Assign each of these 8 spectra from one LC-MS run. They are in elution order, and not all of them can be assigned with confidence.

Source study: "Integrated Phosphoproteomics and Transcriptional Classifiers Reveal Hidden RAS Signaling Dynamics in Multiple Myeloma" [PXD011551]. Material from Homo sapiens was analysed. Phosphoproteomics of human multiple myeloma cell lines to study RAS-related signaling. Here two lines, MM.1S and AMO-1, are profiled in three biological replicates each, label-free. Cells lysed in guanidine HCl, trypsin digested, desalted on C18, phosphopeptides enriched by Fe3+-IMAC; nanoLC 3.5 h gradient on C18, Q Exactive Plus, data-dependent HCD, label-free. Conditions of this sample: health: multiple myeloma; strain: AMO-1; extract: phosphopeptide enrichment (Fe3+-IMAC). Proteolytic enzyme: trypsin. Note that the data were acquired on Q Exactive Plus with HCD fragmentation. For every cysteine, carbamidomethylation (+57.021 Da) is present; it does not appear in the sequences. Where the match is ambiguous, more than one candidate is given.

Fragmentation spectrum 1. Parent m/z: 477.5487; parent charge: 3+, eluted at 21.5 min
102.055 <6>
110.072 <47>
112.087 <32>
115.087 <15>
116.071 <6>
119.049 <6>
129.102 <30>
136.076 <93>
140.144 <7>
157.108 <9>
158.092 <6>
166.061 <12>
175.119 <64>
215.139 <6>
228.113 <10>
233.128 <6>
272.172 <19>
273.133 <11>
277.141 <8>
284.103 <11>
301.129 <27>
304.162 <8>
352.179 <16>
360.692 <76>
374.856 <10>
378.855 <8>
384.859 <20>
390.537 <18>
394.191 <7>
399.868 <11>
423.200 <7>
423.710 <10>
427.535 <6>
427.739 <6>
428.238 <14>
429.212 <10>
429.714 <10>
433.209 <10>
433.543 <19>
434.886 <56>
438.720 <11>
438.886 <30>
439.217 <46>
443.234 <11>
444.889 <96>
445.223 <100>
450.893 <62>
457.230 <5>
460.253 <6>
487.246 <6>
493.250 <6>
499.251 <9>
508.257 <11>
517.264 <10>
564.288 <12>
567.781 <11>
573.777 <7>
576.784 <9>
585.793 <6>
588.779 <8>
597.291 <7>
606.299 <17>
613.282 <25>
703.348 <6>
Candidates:
* YHRSS(+79.97)PYRER (prob. 0.85)
* YHRS(+79.97)SPYRER (prob. 0.15)
The peaks do not settle the modification site.
Bond coverage: 5 of 9
Interpreted peaks, assuming the first:
| m/z | ion |
|---|---|
| 445.22 | parent-H3PO4+++ iso1 |
| 444.89 | parent-H3PO4+++ |
| 136.08 | immonium Y |
| 360.69 | y5++ |
| 175.12 | y1 |
| 110.07 | immonium H |
| 439.22 | b3-H2O |
| 112.09 | immonium R-NH3 |
| 301.13 | b2 |
| 613.28 | b5-H3PO4 |
| 606.30 | y4-NH3 |
| 352.18 | y5-NH3++ |
| 443.23 | y3-NH3 |
| 438.72 | y7-H3PO4++ |
| 273.13 | a2 |
| 157.11 | y1-H2O |
| 304.16 | y2 |
| 102.06 | immonium E |
| 158.09 | y1-NH3 |
| 703.35 | y5-NH3 |
| 457.23 | b3 |

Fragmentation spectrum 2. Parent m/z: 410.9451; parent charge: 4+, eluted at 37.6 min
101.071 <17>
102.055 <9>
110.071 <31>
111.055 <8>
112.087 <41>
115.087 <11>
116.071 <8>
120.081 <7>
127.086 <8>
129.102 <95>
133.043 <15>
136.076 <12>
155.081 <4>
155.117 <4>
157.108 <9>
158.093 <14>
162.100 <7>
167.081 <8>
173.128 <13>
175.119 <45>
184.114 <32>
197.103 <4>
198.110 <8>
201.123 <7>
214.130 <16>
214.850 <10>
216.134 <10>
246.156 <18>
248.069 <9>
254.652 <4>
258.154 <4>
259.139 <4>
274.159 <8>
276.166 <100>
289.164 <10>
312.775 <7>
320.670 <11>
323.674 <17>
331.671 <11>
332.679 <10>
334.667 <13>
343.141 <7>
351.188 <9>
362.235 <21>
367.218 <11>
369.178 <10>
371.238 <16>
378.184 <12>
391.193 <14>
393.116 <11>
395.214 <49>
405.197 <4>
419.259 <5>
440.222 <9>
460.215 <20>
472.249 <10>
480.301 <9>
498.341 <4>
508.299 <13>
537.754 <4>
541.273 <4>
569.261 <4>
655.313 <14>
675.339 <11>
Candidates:
* RTHLCSLSKS(+79.97)DTR (prob. 0.75)
* RTHLCSLS(+79.97)KSDTR (prob. 0.20)
* RTHLCS(+79.97)LSKSDTR (prob. 0.05)
The peaks do not settle the modification site.
Interpreted peaks, assuming the first:
| m/z | ion |
|---|---|
| 276.17 | y2 |
| 395.21 | b3 |
| 175.12 | y1 |
| 112.09 | immonium R-NH3 |
| 110.07 | immonium H |
| 460.22 | y4-H3PO4 |
| 133.04 | immonium C(cam) |
| 158.09 | y1-NH3 |
| 391.19 | y3 |
| 508.30 | b4 |
| 334.67 | b5++ |
| 378.18 | b6++ |
| 675.34 | y6-H3PO4 |
| 367.22 | a3 |
| 369.18 | b6-H2O++ |
| 157.11 | y1-H2O |
| 480.30 | a4 |
| 198.11 | b3++ |
| 258.15 | b2 |
| 254.65 | b4++ |
| 259.14 | y2-NH3 |

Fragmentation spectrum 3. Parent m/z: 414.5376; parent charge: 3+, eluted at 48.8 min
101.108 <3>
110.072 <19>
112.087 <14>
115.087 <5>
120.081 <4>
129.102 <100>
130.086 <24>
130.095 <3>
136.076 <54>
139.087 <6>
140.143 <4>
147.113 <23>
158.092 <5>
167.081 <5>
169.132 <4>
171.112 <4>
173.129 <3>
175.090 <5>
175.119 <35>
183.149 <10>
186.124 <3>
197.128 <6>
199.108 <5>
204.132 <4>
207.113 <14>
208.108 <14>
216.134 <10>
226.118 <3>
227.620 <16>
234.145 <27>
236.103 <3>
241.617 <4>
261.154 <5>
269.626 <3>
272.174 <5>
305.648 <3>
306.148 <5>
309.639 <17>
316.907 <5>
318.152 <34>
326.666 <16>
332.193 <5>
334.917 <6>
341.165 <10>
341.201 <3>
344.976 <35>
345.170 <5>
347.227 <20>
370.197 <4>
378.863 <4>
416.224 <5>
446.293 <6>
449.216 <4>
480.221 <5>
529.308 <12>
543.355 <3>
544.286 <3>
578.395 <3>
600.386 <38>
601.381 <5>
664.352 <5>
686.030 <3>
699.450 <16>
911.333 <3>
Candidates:
* KMANSS(+79.97)PVLSK (prob. 0.75)
* KMANS(+79.97)SPVLSK (prob. 0.25)
The peaks do not settle the modification site.
Interpreted peaks, assuming the first:
| m/z | ion |
|---|---|
| 129.10 | y1-H2O |
| 234.15 | y2 |
| 130.09 | y1-NH3 |
| 147.11 | y1 |
| 347.23 | y3 |
| 216.13 | y2-H2O |
| 446.29 | y4 |
| 272.17 | y5++ |
| 543.36 | y5 |
| 101.11 | a1 |

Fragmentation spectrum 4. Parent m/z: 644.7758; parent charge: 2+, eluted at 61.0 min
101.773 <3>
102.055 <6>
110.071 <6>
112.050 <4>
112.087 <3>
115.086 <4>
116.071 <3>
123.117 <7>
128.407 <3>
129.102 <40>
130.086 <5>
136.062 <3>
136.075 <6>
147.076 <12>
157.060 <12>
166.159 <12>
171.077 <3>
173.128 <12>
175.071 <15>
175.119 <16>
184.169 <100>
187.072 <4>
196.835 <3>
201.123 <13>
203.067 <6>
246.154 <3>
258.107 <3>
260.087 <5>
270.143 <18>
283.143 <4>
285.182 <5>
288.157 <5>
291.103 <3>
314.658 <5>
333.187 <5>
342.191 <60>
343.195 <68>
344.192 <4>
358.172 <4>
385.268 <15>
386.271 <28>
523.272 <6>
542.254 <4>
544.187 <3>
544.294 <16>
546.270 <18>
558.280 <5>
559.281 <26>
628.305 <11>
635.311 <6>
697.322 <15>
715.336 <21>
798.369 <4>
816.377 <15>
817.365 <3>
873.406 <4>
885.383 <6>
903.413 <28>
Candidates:
* SSLSTSS(+79.97)PESAR (prob. 0.95)
Bond coverage: 6 of 11
Interpreted peaks:
| m/z | ion |
|---|---|
| 903.41 | y9-H3PO4 |
| 559.28 | y5 |
| 715.34 | y7-H3PO4 |
| 270.14 | b3-H2O |
| 175.12 | y1 |
| 175.07 | b2 |
| 816.38 | y8-H3PO4 |
| 157.06 | b2-H2O |
| 147.08 | a2 |
| 628.31 | y6-H3PO4 |
| 102.06 | immonium E |
| 314.66 | y6-H3PO4++ |
| 333.19 | y3 |
| 288.16 | b3 |
| 358.17 | y7-H3PO4++ |
| 542.25 | y5-NH3 |
| 112.09 | immonium R-NH3 |
| 246.15 | y2 |

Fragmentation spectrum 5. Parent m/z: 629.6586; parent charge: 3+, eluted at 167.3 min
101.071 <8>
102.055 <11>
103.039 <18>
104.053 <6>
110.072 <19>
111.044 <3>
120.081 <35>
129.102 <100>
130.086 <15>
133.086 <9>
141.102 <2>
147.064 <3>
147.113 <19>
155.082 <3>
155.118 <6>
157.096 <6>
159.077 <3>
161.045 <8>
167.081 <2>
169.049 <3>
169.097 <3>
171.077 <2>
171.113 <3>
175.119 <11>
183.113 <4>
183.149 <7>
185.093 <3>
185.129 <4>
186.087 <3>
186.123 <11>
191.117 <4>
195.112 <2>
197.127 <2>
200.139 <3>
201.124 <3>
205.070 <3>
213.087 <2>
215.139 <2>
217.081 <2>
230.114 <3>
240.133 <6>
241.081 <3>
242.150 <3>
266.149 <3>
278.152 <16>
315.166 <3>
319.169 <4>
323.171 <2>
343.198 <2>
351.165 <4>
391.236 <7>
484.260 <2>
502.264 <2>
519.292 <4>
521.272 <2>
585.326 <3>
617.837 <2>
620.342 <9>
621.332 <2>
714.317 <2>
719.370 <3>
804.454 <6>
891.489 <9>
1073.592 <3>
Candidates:
* KATEGKTS(+79.97)LSALTQLMK (prob. 0.60)
* KATEGKT(+79.97)SLSALTQLMK (prob. 0.20)
* KAT(+79.97)EGKTSLSALTQLMK (prob. 0.10)
* KATEGKTSLS(+79.97)ALTQLMK (prob. 0.05)
The peaks do not settle the modification site.
Interpreted peaks, assuming the first:
| m/z | ion |
|---|---|
| 129.10 | y1-H2O |
| 147.11 | y1 |
| 278.15 | y2 |
| 130.09 | y1-NH3 |
| 102.06 | immonium E |
| 891.49 | y8 |
| 620.34 | y5 |
| 101.07 | immonium Q |
| 391.24 | y3 |
| 104.05 | immonium M |
| 804.45 | y7 |
| 183.11 | b2-NH3 |
| 519.29 | y4 |
| 1073.59 | y10-H3PO4 |
| 200.14 | b2 |
| 585.33 | b12-H3PO4++ |
| 315.17 | EGK internal |
| 502.26 | y4-NH3 |
| 343.20 | LTQ internal |

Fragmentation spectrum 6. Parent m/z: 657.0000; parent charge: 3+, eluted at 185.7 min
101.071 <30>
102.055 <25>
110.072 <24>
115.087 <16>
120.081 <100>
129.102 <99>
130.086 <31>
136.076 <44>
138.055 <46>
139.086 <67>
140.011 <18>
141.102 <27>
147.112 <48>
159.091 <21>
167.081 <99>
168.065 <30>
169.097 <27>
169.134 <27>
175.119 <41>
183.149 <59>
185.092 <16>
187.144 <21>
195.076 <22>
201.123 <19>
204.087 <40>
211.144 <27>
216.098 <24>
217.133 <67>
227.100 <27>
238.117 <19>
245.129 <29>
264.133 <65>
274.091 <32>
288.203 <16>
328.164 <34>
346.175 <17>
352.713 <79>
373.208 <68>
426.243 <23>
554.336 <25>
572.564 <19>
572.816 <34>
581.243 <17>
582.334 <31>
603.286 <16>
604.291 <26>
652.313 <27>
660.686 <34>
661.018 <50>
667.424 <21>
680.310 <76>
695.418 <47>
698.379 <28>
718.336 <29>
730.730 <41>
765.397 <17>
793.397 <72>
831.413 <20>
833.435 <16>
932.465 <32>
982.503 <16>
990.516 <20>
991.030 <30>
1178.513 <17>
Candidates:
* SRS(+79.97)LGVLPFTLNSGSPEK (prob. 0.50)
* S(+79.97)RSLGVLPFTLNSGSPEK (prob. 0.50)
The peaks do not settle the modification site.
Interpreted peaks, assuming the first:
| m/z | ion |
|---|---|
| 120.08 | immonium F |
| 129.10 | y1-H2O |
| 680.31 | b6 |
| 793.40 | b7 |
| 373.21 | y3 |
| 147.11 | y1 |
| 695.42 | b7-H3PO4 |
| 328.16 | PFT-H2O internal |
| 932.47 | y9 |
| 582.33 | b6-H3PO4 |
| 130.09 | y1-NH3 |
| 718.34 | y7 |
| 652.31 | a6 |
| 604.29 | y6 |
| 102.06 | immonium E |
| 426.24 | b4-H3PO4 |
| 831.41 | y8 |
| 581.24 | b5 |
| 765.40 | a7 |
| 346.18 | PFT internal |

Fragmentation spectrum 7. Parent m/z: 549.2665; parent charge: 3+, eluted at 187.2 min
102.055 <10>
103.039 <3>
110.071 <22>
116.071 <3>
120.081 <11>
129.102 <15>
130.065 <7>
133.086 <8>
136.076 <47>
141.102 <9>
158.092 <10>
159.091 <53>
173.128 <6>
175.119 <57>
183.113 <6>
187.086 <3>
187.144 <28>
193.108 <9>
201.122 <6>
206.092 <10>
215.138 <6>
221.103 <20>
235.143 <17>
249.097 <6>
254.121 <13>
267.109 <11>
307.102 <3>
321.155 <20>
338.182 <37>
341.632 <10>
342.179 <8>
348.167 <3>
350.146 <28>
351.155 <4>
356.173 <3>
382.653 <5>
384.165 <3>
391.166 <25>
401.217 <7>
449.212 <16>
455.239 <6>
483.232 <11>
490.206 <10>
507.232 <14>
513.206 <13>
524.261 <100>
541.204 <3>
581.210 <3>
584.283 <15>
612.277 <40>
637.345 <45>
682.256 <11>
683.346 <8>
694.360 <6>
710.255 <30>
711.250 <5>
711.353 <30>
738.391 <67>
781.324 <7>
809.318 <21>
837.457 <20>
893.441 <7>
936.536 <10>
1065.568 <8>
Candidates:
* VYT(+79.97)HEVVTLWYR (prob. 0.98)
Bond coverage: 8 of 11
Interpreted peaks:
| m/z | ion |
|---|---|
| 524.26 | y3 |
| 738.39 | y5 |
| 175.12 | y1 |
| 159.09 | immonium W |
| 136.08 | immonium Y |
| 637.35 | y4 |
| 612.28 | b5-H3PO4 |
| 338.18 | y2 |
| 710.26 | b5 |
| 350.15 | WY internal |
| 187.14 | TL-CO internal |
| 110.07 | immonium H |
| 809.32 | b6 |
| 321.16 | y2-NH3 |
| 837.46 | y6 |
| 235.14 | a2 |
| 507.23 | y3-NH3 |
| 254.12 | y3-NH3++ |
| 483.23 | b4-H3PO4 |
| 267.11 | HE internal |
| 682.26 | a5 |
| 936.54 | y7 |
| 158.09 | y1-NH3 |
| 102.06 | immonium E |
| 1065.57 | y8 |
| 781.32 | a6 |
| 401.22 | TLW internal |
| 215.14 | TL internal |
| 249.10 | HE-H2O internal |
| 173.13 | VT-CO internal |
| 201.12 | VT internal |
| 183.11 | VT-H2O internal |
| 356.17 | b6-H3PO4++ |
| 581.21 | b4 |

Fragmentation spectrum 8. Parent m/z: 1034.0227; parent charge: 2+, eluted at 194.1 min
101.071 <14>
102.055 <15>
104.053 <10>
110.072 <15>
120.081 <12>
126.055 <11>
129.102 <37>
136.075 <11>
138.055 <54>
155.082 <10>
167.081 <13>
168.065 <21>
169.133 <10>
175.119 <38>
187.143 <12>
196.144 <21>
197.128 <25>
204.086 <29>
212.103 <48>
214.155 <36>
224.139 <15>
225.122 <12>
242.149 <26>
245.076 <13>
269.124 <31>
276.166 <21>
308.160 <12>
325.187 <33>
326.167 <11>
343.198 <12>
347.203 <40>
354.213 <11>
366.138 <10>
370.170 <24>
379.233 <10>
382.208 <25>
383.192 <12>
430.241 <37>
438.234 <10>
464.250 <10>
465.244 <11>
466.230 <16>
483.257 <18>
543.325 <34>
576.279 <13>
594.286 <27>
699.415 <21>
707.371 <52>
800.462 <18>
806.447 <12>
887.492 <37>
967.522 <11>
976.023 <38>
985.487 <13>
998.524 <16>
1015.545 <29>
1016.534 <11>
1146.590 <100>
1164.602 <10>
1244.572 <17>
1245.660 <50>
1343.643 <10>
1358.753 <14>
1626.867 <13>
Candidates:
* QLTGPNLVMQSTGVLT(+79.97)ATR (prob. 0.98)
Bond coverage: 7 of 18
Interpreted peaks:
| m/z | ion |
|---|---|
| 1146.59 | y11-H3PO4 |
| 707.37 | b7-NH3 |
| 1245.66 | y12-H3PO4 |
| 212.10 | PN internal |
| 347.20 | y3 |
| 175.12 | y1 |
| 887.49 | y9-H3PO4 |
| 430.24 | y4-H3PO4 |
| 214.16 | a2 |
| 543.33 | y5-H3PO4 |
| 325.19 | b3-H2O |
| 269.12 | GPN internal |
| 1015.55 | y10-H3PO4 |
| 594.29 | b6-NH3 |
| 242.15 | b2 |
| 382.21 | b4-H2O |
| 370.17 | TGPN internal |
| 276.17 | y2 |
| 699.42 | y7-H3PO4 |
| 800.46 | y8-H3PO4 |
| 1244.57 | y11 |
| 224.14 | b2-H2O |
| 101.07 | a1 |
| 1358.75 | y13-H3PO4 |
| 1626.87 | y16-H3PO4 |
| 806.45 | b8-NH3 |
| 343.20 | b3 |
| 383.19 | b4-NH3 |
| 225.12 | b2-NH3 |
| 326.17 | b3-NH3 |
| 155.08 | GP internal |
| 1343.64 | y12 |
| 104.05 | immonium M |